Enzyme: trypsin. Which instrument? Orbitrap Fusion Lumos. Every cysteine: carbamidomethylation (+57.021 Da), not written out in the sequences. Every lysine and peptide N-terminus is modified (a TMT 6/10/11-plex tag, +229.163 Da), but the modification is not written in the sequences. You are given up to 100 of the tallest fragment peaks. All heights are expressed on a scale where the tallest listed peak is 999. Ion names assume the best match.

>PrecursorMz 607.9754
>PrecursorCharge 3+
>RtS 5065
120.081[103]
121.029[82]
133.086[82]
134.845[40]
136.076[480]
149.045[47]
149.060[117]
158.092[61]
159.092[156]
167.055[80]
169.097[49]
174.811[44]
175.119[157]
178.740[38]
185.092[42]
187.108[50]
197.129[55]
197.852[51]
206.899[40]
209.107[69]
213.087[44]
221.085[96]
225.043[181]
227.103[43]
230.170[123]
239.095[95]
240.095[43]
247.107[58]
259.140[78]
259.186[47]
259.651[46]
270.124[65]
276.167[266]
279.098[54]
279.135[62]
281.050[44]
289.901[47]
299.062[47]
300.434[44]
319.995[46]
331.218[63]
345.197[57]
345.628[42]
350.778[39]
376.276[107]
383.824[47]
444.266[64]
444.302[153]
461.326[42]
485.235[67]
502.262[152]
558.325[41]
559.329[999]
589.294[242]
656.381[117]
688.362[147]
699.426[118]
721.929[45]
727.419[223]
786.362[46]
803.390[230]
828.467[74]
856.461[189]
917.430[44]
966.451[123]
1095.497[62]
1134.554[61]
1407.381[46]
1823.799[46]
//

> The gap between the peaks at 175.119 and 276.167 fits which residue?
Gap: 101.048 | Match: threonine (T) | Residue mass: 101.048

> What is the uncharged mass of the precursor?
The value is 1820.904 Da, the product of (m/z − 1.00728) and 3.

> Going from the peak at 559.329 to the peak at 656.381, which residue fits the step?
Delta = 97.052; match: proline (P) (residue mass 97.053).

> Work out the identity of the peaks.
  175.12 y1 +R
  276.17 y2 +T
  502.26 y4 +PE
  589.29 y5 +S
  688.36 y6 +V
  803.39 y7 +D
  966.45 y8 +Y
  1095.50 y9 +E
  331.22 b1 +T
  444.30 b2 +L
  559.33 b3 +D
  656.38 b4 +P
  727.42 b5 +A
  856.46 b6 +E
  1134.55 b8 +YD
  158.09 y1-NH3
  259.14 y2-NH3
  485.24 y4-NH3
  786.36 y7-NH3
  699.43 a5
  828.47 a6
  169.10 int PA
  185.09 int SP
  187.11 int VS
  213.09 int DP
  227.10 int PE
  279.10 int YD
  136.08 imm Y
  230.17 cleaved tag

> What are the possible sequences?
TLDPAEYDVSPETR [99%]

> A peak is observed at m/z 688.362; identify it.
At m/z 688.362: y6, corresponding to the last 6 residues (VSPETR), charge 1+.

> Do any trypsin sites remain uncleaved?
There are none.

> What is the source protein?
NADH dehydrogenase [ubiquinone] 1 beta subcomplex subunit 4 (Ndufb4, Q9CQC7), residues 17 to 30.

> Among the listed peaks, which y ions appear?
y1, y2, y4, y5, y6, y7, y8 and y9.